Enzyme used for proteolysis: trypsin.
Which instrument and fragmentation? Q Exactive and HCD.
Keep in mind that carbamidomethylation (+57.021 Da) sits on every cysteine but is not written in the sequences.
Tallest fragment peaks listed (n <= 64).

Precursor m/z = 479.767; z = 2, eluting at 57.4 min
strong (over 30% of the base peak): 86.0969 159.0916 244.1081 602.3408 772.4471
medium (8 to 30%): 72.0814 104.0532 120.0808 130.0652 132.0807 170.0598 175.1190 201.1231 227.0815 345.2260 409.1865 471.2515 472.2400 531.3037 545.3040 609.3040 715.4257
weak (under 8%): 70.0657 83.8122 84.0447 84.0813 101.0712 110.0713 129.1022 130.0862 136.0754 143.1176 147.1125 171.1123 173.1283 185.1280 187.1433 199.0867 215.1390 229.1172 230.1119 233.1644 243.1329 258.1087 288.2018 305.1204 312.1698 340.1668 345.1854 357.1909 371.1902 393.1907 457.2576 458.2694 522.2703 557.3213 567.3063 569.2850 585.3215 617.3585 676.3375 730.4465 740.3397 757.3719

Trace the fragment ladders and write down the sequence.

The precursor sits at m/z 479.767 with charge 2+, so the neutral mass is 957.519 Da.

The y ladder begins at 19.018 (water plus a proton) and is read from the C-terminus:
y1 175.1190: +156.1012 = R
y2 288.2018: +113.0828 = L/I
y3 345.2260: +57.0242 = G
y4 531.3037: +186.0777 = W
y5 602.3408: +71.0371 = A
y6 715.4257: +113.0849 = L/I
y7 772.4471: +57.0214 = G
Final y -> MH+: 186.08 = W

The b ions, taken from the N-terminus, build up from a proton (1.007):
b2 244.1081: +243.1008 = maybe D + Q, or E + N, or G + W; order not shown
b3 357.1909: +113.0828 = L/I

Result: WGIAWGLR, 957.518 Da (calculated). Note that the steps do not separate L from I.

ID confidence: 99%
Fragment ions: 175.12 [y_1 +R], 288.20 [y_2 +L], 345.23 [y_3 +G], 531.30 [y_4 +W], 602.34 [y_5 +A], 715.43 [y_6 +I], 772.45 [y_7 +G], 244.11 [b_2 +WG], 357.19 [b_3 +I], 471.25 [precursor-NH3++], 143.12 [internal-GI-CO], 171.11 [internal-GI], 185.13 [internal-IA], 86.10 [immonium L/I], 159.09 [immonium W]